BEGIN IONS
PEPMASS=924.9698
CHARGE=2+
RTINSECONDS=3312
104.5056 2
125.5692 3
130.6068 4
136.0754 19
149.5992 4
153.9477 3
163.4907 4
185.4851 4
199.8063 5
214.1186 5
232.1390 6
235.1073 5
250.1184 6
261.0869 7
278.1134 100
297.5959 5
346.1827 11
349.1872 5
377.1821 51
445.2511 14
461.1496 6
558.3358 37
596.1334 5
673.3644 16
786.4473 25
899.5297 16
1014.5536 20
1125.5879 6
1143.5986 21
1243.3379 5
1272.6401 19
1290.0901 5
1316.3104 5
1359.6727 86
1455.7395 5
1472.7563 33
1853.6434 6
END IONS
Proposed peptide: YNVISEEDILDIVNGR
Est. probability: 0.99
Molecular formula: C80H129N21O29
Calculated monoisotopic mass: 1847.9265 Da
Precursor mass error: -0.8 ppm
Intensity explained: 89%
Bond coverage: 13 of 15
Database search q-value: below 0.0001
Measured neutral mass: 1847.925 Da
Order taken from the database: Y1-N2, G15-R16
Fragment matches: 232.1390 = y2, 346.1827 = y3, 445.2511 = y4, 558.3358 = y5, 673.3644 = y6, 786.4473 = y7, 899.5297 = y8, 1014.5536 = y9, 1143.5986 = y10, 1272.6401 = y11, 1359.6727 = y12, 1472.7563 = y13, 278.1134 = b2, 377.1821 = b3, 1125.5879 = y10-18, 1455.7395 = y13-17, 261.0869 = b2-17, 250.1184 = a2, 349.1872 = a3, 214.1186 = internal NV, 461.1496 = internal SEED, 136.0754 = imm(Y)

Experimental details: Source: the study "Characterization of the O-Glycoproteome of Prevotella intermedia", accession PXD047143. The sample was prepared from Prevotella intermedia ATCC 25611 = DSM 20706. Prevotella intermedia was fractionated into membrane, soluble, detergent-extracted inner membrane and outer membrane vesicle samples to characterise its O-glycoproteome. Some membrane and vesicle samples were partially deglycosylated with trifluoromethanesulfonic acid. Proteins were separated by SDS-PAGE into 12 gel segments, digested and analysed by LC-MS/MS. Sample details: strain: ATCC 25611. Digestion protease: trypsin. The instrument used was Orbitrap Fusion Lumos.